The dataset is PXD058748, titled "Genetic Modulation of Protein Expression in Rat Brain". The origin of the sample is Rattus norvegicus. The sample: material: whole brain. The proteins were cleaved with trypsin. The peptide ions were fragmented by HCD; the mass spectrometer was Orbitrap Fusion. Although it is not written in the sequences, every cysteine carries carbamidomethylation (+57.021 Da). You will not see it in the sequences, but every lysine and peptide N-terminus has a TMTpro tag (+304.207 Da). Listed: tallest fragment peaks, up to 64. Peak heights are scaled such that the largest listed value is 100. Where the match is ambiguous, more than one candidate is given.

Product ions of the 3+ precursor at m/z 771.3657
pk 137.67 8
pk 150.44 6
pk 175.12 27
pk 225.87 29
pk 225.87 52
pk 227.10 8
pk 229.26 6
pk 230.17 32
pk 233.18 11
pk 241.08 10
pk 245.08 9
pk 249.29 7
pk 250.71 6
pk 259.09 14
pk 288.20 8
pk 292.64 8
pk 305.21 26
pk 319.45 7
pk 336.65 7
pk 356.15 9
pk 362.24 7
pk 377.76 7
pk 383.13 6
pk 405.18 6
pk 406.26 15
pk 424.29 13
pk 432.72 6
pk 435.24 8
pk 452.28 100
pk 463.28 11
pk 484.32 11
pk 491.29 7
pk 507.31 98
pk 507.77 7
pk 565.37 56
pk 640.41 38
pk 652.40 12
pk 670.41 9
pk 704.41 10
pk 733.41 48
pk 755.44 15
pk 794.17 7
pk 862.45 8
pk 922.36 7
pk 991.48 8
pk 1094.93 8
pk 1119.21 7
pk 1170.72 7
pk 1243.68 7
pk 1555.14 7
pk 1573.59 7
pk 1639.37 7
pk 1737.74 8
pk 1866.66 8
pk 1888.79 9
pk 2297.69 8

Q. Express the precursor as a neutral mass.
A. M = (m/z − 1.00728) × 3 = 2311.075 Da.

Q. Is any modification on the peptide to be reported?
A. Yes, the peptide is modified: oxidation on M15.

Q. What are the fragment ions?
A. 175.12 -> y(1); 288.20 -> y(2); 435.24 -> y(3); 704.41 -> y(6); 406.26 -> b(1); 507.31 -> b(2); 733.41 -> b(4); 862.45 -> b(5); 991.48 -> b(6); 484.32 -> y(4)-CH4SO; 640.41 -> y(6)-CH4SO; 755.44 -> y(7)-CH4SO; 356.15 -> internal-PEE; 305.21 -> intact tag

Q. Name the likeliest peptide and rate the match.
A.
  TTPEEEEEDEDGVIM(+15.99)IR (prob. 99%)

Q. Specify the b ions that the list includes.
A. b1, b2, b4, b5 and b6.

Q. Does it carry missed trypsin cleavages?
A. It has none.

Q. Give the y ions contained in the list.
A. y1, y2, y3 and y6.

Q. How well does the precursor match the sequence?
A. The theoretical value, m/z 771.3639, yields a relative error of +2.4 ppm.